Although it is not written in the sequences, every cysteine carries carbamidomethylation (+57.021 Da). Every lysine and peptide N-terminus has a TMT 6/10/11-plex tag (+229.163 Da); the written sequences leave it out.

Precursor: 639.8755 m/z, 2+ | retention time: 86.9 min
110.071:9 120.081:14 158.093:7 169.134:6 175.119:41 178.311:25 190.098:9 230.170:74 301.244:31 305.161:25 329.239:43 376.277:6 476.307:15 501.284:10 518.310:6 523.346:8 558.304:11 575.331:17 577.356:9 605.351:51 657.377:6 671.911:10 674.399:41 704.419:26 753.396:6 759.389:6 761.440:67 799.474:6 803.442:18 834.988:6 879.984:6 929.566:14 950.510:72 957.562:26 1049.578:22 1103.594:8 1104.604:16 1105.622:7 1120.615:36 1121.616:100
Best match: VFEVGPVFR
How sure: confident, 99%
PTMs: only the fixed ones
Formula: C59[13C]4H96N13[15N]O14
Precursor error: +2.3 ppm
Bonds covered: 7 of 8
Precursor neutral mass: 1277.736 Da
Peak identities:
110.071 9 none
120.081 14 imm(F)
158.093 7 y(1)-NH3
169.134 6 none
175.119 41 y(1)
178.311 25 none
190.098 9 none
230.170 74 whole tag
301.244 31 a(1)
305.161 25 y(2)-NH3
329.239 43 b(1)
376.277 6 none
476.307 15 b(2)
501.284 10 y(4)-NH3
518.310 6 y(4)
523.346 8 none
558.304 11 y(5)-NH3
575.331 17 y(5)
577.356 9 a(3)
605.351 51 b(3)
657.377 6 y(6)-NH3
671.911 10 none
674.399 41 y(6)
704.419 26 b(4)
753.396 6 none
759.389 6 none
761.440 67 b(5)
799.474 6 none
803.442 18 y(7)
834.988 6 none
879.984 6 none
929.566 14 a(7)
950.510 72 y(8)
957.562 26 b(7)
1049.578 22 none
1103.594 8 none
1104.604 16 none
1105.622 7 none
1120.615 36 none
1121.616 100 none

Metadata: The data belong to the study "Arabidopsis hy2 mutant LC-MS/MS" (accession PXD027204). The sample was taken from Arabidopsis thaliana. Proteins were cut into peptides with trypsin. The instrument was Orbitrap Fusion Lumos, and the fragmentation method was HCD.